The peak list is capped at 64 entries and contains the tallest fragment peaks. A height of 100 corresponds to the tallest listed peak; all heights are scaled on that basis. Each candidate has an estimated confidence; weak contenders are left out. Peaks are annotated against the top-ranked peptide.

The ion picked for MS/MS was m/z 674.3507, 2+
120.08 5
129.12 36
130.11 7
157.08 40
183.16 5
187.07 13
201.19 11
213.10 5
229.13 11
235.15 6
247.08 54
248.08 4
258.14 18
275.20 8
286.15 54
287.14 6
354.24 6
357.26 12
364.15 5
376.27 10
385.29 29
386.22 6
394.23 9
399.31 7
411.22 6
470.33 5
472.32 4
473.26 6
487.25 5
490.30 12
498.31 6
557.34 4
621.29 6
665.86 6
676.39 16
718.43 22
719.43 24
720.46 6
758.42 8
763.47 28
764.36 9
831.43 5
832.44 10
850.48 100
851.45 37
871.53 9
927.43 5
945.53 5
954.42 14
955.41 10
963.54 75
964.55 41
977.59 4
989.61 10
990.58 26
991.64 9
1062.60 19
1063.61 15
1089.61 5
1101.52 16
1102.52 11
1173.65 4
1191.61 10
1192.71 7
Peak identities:
275.20: y3
376.27: y4
490.30: y5
676.39: y6
763.47: y7
850.48: y8
963.54: y9
1062.60: y10
1191.61: y11
157.08: b2
286.15: b3
385.29: b4
498.31: b5
201.19: y2-NH3
472.32: y5-H2O
832.44: y8-H2O
945.53: y9-H2O
954.42: b9-H2O
129.12: a2
357.26: a4
470.33: a5
557.34: a6
258.14: a3 or y3-NH3
386.22: b4+i
764.36: y7+i
851.45: y8+i
955.41: b9-H2O+i
964.55: y9+i
1063.61: y10+i
1192.71: y11+i
Peptide: GVEVISSWNTGAK
Assignment confidence: 0.99
Molecular formula: C59H94N16O20; Theoretical neutral mass: 1346.6830 Da; From protein: Uncharacterized protein (Nmar_0571, A9A254); Species: Nitrosopumilus maritimus; Stretches of unproven order: G1-V2, G11-K13

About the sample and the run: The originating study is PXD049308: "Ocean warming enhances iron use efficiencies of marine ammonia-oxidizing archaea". The sample was taken from Nitrosopumilus maritimus SCM1. The proteins were cleaved with trypsin. Instrument | Orbitrap Fusion. The fragment scans are low resolution (about ±0.5 m/z).